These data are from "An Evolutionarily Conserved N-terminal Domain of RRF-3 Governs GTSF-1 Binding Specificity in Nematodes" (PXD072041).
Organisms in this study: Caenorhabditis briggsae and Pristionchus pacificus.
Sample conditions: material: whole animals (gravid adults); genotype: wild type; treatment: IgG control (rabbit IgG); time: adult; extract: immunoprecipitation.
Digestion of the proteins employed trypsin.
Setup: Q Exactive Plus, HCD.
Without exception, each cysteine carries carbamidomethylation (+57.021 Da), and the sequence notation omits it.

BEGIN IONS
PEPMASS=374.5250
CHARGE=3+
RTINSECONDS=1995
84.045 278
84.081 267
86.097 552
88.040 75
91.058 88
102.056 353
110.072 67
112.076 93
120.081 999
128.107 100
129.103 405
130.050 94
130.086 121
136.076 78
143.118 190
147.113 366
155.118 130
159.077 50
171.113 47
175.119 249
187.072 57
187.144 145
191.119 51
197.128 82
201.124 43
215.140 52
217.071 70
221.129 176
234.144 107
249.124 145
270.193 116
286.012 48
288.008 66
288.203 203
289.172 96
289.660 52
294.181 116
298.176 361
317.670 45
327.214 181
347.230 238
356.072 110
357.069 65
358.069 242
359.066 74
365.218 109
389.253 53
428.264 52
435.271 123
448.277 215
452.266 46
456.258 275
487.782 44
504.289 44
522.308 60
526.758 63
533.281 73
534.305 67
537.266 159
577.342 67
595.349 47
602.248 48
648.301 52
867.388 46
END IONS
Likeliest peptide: RIGEEGDAFK
Confidence: almost certain, 99%
Elemental formula: C48H76N14O17 | Calculated monoisotopic mass: 1120.5513 Da | Intensity explained: 49% | Precursor neutral mass: 1120.553 Da | Stretches of unproven order: R1-I2, G6-D7
Fragment assignments:
147.113 y1
294.181 y2
365.218 y3
537.266 y5
270.193 b2
327.214 b3
456.258 b4
129.103 y1-H2O
130.086 y1-NH3
648.301 y6-H2O
428.264 a4
84.045 imm E-H2O
84.081 imm K-NH3
86.097 imm L/I
88.040 imm D
102.056 imm E
120.081 imm F